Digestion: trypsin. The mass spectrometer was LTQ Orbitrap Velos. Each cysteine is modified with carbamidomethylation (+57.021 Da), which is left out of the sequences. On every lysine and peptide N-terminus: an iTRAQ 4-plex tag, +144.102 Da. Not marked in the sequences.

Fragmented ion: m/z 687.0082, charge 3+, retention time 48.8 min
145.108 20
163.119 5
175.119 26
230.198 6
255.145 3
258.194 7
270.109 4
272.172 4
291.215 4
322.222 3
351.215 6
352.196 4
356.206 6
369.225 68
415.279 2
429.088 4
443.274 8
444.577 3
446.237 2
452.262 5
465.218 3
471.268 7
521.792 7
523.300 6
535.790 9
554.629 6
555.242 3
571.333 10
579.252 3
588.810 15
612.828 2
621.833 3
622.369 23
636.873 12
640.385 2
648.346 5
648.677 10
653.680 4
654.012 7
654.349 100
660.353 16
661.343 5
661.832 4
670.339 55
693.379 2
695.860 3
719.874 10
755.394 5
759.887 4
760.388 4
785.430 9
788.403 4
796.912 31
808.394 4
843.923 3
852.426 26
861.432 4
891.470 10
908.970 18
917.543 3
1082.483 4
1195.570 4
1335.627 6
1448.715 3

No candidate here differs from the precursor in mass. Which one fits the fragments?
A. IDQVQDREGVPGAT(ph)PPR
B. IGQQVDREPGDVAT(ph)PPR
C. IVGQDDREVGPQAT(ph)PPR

B. b and y ions matched to peaks: 7 for A, 13 for B and 6 for C.

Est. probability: 99%
Peak identities: intact tag = 145.108 | y1 = 175.119 | a1 = 230.198 | y2-NH3 = 255.145 | b1 = 258.194 | int. PGD = 270.109 | y2 = 272.172 | y3-H2O = 351.215 | y3-NH3 = 352.196 | y3 = 369.225 | a3 = 415.279 | b3 = 443.274 | y9-H3PO4^2 = 446.237 | y4-H3PO4 = 452.262 | b7^2 = 471.268 | y5-H3PO4 = 523.300 | b8^2 = 535.790 | b4 = 571.333 | y11-H3PO4^2 = 588.810 | b10^2 = 612.828 | y6-H3PO4 = 622.369 | precursor-H3PO4^3 = 654.349 | b11-NH3^2 = 661.832 | b11^2 = 670.339 | y13-H3PO4^2 = 695.860 | b12^2 = 719.874 | b13^2 = 755.394 | y14-H3PO4^2 = 759.887 | y14-H3PO4^2 iso1 = 760.388 | b6 = 785.430 | b14-H3PO4^2 = 796.912 | y16-H3PO4^2 = 852.426 | y9-H3PO4 = 891.470